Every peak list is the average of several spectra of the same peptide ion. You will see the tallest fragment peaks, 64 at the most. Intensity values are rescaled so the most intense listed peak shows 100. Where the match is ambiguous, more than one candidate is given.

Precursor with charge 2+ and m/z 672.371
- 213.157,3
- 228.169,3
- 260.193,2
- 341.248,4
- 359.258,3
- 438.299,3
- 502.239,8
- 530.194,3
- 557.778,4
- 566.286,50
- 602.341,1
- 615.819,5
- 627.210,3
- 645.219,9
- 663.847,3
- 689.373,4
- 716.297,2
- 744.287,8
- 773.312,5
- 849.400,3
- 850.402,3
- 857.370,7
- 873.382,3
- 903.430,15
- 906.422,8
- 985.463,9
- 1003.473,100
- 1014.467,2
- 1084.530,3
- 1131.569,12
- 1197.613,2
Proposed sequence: IVKPGC[Carbamidomethyl]SQDVLK - 0.99
Modifications: carbamidomethylation on C6
Chemical formula: C58H102N16O18S
Monoisotopic mass: 1342.7279 Da
Matched intensity: 83%
Fragment ions:
m/z 213.157: b2
m/z 228.169: internal VK
m/z 260.193: y2
m/z 341.248: b3
m/z 359.258: y3
m/z 438.299: b4
m/z 502.239: y9++
m/z 530.194: internal PGC[Carbamidomethyl]SQ
m/z 557.778: y10-NH3++
m/z 566.286: y10++
m/z 602.341: y5
m/z 615.819: y11++
m/z 645.219: internal PGC[Carbamidomethyl]SQD
m/z 663.847: prec-NH3++
m/z 689.373: y6
m/z 849.400: y7
m/z 906.422: y8
m/z 985.463: b9
m/z 1003.473: y9
m/z 1084.530: b10
m/z 1131.569: y10
m/z 1197.613: b11

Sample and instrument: Source organism: Zea mays. Dissociation method: CID.